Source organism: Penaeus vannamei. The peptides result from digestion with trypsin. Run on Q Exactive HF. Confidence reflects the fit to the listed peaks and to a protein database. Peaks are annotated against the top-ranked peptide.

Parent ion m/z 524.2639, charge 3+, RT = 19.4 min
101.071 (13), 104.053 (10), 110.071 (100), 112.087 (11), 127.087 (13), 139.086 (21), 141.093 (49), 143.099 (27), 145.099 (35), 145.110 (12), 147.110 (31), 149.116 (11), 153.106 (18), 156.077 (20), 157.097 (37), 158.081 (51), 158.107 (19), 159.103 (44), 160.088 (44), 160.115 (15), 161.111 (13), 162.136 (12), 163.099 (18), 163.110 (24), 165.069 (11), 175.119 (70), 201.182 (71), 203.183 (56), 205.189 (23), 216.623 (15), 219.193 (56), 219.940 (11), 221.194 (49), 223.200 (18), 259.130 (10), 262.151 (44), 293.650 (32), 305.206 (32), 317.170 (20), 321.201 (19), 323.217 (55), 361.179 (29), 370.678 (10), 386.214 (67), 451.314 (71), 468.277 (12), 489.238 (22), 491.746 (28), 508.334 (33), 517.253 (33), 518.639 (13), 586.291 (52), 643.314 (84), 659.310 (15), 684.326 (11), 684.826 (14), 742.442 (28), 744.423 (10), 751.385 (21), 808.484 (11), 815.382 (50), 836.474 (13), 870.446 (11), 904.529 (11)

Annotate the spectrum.
- 175.119: y1
- 361.179: y3
- 489.238: y4
- 586.291: y5
- 293.650: y5++
- 643.314: y6
- 870.446: y9
- 517.253: b5
- 259.130: b5++
- 815.382: b9
- 370.678: b8-H2O++
- 751.385: b9-CH4SO
- 101.071: Q immonium
- 104.053: M immonium
- 112.087: R-NH3 immonium

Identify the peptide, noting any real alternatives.
RGM[+15.9949]VGPSGGLGPQGER (0.99)

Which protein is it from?
Fibril-forming collagen alpha chain-like (C7M84_006818, A0A423TE44), residues 696 to 711 (shared; other genes: 1).

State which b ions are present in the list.
b5 and b9.